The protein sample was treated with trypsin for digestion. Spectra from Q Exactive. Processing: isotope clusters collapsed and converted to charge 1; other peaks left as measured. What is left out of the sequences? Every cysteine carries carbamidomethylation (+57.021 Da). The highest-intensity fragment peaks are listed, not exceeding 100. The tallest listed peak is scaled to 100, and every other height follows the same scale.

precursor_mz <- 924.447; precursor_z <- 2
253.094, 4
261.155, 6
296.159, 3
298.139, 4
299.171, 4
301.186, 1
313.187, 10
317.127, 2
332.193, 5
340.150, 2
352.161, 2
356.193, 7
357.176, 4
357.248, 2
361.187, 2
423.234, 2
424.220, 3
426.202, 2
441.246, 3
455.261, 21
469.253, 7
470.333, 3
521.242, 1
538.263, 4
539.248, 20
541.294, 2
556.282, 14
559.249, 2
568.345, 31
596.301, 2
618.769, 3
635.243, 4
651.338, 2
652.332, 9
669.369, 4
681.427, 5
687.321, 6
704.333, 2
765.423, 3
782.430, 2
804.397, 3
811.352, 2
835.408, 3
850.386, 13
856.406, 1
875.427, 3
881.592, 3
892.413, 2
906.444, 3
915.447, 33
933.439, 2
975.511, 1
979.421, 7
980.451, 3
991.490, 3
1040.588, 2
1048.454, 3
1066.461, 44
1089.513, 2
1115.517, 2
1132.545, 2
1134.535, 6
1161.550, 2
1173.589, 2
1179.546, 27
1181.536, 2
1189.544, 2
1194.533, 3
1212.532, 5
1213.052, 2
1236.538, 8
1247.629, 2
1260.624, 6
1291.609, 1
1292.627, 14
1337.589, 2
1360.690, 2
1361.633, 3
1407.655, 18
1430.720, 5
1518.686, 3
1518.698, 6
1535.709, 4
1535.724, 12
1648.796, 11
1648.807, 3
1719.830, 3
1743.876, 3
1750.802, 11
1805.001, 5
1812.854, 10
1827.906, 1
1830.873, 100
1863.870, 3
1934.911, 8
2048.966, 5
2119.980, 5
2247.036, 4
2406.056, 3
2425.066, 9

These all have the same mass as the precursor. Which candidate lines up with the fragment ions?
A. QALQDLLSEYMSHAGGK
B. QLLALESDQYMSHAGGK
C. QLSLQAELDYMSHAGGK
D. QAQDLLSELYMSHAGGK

Best fit: A
Matched b and y ions stand at 17 for A, 8 for B, 8 for C and 11 for D.

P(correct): 0.90
Ion assignments:
- y3, 261.16
- b3-NH3, 296.16
- b3, 313.19
- y4, 332.19
- int(LQD), 357.18
- b4-H2O, 423.23
- b4-NH3, 424.22
- b4, 441.25
- y5, 469.25
- b5-H2O, 538.26
- b5-NH3, 539.25
- b6-H2O, 651.34
- b6-NH3, 652.33
- y7, 687.32
- y13 2+, 704.33
- b7-NH3, 765.42
- b7, 782.43
- y8, 850.39
- precursor-H2O 2+, 915.45
- y9, 979.42
- y10-H2O, 1048.45
- y10, 1066.46
- y11-H2O, 1161.55
- y11, 1179.55
- b11, 1292.63
- b12-H2O, 1361.63
- y13, 1407.66
- y14-NH3, 1518.69
- y14, 1535.71
- y15, 1648.80
- y16, 1719.83